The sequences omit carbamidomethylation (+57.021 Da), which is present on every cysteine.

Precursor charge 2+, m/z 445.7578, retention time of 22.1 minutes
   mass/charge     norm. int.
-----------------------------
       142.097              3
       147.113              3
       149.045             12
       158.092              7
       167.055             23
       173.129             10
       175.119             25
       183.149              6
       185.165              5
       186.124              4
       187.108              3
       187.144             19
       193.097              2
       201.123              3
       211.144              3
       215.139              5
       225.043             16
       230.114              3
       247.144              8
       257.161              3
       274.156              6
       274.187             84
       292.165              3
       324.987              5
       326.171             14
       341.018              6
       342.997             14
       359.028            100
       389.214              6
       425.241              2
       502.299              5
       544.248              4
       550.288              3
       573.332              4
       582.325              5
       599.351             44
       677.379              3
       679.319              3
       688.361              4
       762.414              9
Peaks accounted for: 175.119 is y1+ +R, 274.187 is y2+ +V, 599.351 is y5+ +PLD, 762.414 is y6+ +Y, 292.165 is b2+ +KY, 389.214 is b3+ +P, 502.299 is b4+ +L, 158.092 is y1-NH3+, 257.161 is y2-NH3+, 582.325 is y5-NH3+, 274.156 is b2-H2O+, 183.149 is PL-CO internal, 211.144 is PL internal, 326.171 is PLD internal, 425.241 is PLDV internal
Putative peptide: KYPLDVR (confidence 99%)
Calculated monoisotopic mass: 889.5022 Da; Precursor error: -1.2 ppm; Bonds covered: 6 of 6; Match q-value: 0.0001; From protein: Oxygen-dependent choline dehydrogenase (MMYC01_203429, A0A175W912); Species: Madurella mycetomatis; Precursor neutral mass: 889.501 Da; Residues whose order the peaks leave open: none

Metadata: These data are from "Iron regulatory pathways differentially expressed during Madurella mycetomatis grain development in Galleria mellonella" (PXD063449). The sample under study is from Madurella mycetomatis. Madurella mycetomatis grain formation was studied in a Galleria mellonella larval infection model by transcriptomics. Sample details: strain: MM55; material: mycelia; treatment: iron limitation; time: 7 days; medium: iron-deplete yeast nitrogen base with glucose and glutamine, pH 6.5; extract: SDS lysate, FASP tryptic digest. The proteins were cleaved with trypsin. Instrument and fragmentation method: Q Exactive, HCD.